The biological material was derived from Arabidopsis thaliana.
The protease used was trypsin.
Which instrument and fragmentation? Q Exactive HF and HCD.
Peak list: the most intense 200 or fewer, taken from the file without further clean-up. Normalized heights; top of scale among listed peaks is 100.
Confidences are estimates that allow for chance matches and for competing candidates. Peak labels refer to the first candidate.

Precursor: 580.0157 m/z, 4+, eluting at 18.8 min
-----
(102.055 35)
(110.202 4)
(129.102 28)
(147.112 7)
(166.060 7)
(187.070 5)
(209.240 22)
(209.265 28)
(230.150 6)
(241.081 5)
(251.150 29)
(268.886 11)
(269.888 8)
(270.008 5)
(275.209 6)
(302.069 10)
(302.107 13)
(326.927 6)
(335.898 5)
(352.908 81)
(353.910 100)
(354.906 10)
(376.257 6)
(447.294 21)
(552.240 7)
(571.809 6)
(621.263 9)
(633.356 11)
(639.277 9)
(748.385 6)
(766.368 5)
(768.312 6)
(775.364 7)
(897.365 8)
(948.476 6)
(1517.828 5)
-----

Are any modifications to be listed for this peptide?
None to report.

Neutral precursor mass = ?
Multiplying (m/z − 1.00728) by 4 gives a neutral mass of 2316.034 Da.

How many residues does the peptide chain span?
21 residues in total.

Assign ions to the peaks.
102.055	immonium E
129.102	y1-H2O
147.112	y1
251.150	b2
275.209	y2
376.257	y3
447.294	y4
552.240	b5
621.263	b6-H2O
633.356	y6
639.277	b6
748.385	y7
766.368	y14-H2O^2
768.312	b7
775.364	y14^2
897.365	b8
948.476	y9

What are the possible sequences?
LHGDESEEENKTAEDGEATKK (confident, 99%)

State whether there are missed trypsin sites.
missed=2; after K11 and K20.